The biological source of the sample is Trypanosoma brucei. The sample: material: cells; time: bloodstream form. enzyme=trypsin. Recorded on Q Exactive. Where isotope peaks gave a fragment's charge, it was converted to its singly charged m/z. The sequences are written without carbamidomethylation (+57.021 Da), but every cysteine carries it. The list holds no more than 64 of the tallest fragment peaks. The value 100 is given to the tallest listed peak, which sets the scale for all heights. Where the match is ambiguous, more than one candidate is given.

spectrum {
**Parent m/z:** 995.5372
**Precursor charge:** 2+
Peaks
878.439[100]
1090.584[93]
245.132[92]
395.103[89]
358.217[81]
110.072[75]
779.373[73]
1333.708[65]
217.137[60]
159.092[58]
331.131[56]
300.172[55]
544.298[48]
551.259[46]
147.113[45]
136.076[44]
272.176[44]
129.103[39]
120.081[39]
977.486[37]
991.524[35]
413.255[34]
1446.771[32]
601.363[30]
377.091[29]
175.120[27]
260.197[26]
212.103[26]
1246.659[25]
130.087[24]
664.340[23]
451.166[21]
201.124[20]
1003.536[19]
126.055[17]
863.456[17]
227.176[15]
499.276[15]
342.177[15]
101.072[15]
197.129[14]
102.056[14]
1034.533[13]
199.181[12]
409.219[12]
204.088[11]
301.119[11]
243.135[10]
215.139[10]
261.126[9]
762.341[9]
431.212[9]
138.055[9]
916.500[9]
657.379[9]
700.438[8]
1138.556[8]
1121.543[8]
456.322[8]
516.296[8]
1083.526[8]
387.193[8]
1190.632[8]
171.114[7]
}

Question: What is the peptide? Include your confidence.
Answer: MILWLSGVSSSEVNQVLK 99%

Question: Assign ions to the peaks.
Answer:
101.07  imm. Q
102.06  imm. E
129.10  y1-H2O
130.09  y1-NH3
147.11  y1
159.09  imm. W
217.14  a2
245.13  b2
260.20  y2
342.18  int VNQ
358.22  b3
413.26  int ILW
544.30  b4
601.36  y5
657.38  b5
700.44  y6
916.50  y8
1003.54  y9
1090.58  y10
1246.66  y12
1333.71  y13
1446.77  y14

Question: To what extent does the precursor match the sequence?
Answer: The computed m/z is 995.5375; the error is therefore -0.3 ppm.